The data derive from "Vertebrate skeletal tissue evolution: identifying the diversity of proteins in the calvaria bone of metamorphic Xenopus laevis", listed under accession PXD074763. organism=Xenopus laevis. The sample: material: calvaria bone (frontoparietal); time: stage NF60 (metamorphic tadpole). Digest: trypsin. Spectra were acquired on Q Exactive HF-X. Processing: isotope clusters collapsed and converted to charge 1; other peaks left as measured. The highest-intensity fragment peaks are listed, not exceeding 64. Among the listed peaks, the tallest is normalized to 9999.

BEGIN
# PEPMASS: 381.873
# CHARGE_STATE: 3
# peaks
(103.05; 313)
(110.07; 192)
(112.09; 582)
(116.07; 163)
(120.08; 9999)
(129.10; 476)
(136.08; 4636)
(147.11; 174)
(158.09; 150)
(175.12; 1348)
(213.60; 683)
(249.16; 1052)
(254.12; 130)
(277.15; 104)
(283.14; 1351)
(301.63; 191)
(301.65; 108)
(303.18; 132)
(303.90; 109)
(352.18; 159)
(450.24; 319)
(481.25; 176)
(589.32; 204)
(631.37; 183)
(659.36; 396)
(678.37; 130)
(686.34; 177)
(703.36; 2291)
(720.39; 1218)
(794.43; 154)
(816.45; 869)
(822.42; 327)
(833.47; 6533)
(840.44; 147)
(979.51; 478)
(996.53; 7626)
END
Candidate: FYINRFQR
Reliability: 0.99
PTMs: none | Monoisotopic mass: 1142.5985 Da | Cleavages seen: 6 of 7 | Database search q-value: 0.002 | Peptide ends: one end was not made by the enzyme | Residues whose order the peaks leave open: N4-R5
Fragment annotation: 175.12 y1+, 303.18 y2+, 450.24 y3+, 720.39 y5+, 833.47 y6+, 996.53 y7+, 158.09 y1-NH3+, 589.32 y4-NH3+, 703.36 y5-NH3+, 352.18 y5-NH3++, 816.45 y6-NH3+, 979.51 y7-NH3+, 283.14 a2+, 249.16 internal YI-CO, 277.15 internal YI, 112.09 imm(R-NH3), 120.08 imm(F), 136.08 imm(Y)